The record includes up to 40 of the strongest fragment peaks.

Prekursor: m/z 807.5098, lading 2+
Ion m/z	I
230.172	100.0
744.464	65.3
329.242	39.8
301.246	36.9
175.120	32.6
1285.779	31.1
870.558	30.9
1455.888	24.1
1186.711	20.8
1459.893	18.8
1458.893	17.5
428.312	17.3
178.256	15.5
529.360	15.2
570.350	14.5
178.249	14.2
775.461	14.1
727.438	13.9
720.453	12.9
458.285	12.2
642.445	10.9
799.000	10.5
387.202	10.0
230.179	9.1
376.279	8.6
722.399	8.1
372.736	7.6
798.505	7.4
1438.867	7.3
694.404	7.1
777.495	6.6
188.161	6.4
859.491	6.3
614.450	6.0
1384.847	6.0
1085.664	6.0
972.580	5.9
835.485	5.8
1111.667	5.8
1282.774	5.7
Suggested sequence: (+229.16)-VVTLLDK(+229.16)PDR
Posterior probability: 99%
Precursor mass error: +8.2 ppm
Intensity explained: 71%
Bonds covered: 8 of 9
Neutral mass: 1613.005 Da
Residues the ladder does not order: P8-D9
Peak identities: 175.120 (y1), 387.202 (y3), 744.464 (y4), 859.491 (y5), 972.580 (y6), 1085.664 (y7), 1186.711 (y8), 1285.779 (y9), 329.242 (b1), 428.312 (b2), 529.360 (b3), 642.445 (b4), 870.558 (b6), 720.453 (b9^2), 727.438 (y4-NH3), 301.246 (a1), 614.450 (a4), 798.505 (parent-H2O^2), 799.000 (parent-NH3^2), 570.350 (int. DK(+229.16)P), 230.172 (tag ion)

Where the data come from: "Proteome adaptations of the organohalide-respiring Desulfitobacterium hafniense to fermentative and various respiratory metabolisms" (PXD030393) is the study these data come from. Organism: Desulfitobacterium hafniense DCB-2. Conditions of this sample: strain: DCB-2; material: cells; extract: OFF-Gel peptide fraction; fraction: 06. Enzyme used for proteolysis: trypsin. Fragment spectra were generated by HCD and measured on Orbitrap Fusion Lumos.